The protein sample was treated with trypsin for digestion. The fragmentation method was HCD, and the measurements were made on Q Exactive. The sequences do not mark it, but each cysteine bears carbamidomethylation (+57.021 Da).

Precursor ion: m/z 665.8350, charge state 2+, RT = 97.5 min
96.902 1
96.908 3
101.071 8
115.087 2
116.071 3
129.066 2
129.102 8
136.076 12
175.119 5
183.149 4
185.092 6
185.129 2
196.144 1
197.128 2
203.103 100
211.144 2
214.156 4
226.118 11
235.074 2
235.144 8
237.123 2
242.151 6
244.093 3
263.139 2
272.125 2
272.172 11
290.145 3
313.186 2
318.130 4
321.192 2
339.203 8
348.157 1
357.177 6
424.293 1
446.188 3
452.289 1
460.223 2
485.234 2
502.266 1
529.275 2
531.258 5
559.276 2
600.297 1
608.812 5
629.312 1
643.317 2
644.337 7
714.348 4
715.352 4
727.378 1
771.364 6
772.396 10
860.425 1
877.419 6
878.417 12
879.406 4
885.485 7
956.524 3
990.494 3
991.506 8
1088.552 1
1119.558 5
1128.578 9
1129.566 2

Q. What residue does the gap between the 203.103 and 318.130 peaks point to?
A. The residue matching the gap of 115.027 is aspartate (D), residue mass 115.027.

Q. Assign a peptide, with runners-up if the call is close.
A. MKEAALQIAGDPS (prob. 0.99)

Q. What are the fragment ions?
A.
- 101.071: imm. Q
- 129.066: int. AG
- 185.092: y2-H2O
- 185.129: int. AL
- 203.103: y2
- 214.156: int. LQ-CO
- 242.151: int. LQ
- 244.093: int. AGD
- 272.125: int. EAA
- 313.186: int. ALQ
- 318.130: y3
- 357.177: int. IAGD
- 446.188: y5
- 460.223: b4
- 531.258: b5
- 559.276: y6
- 644.337: b6
- 772.396: b7
- 885.485: b8
- 956.524: b9
- 1128.578: b11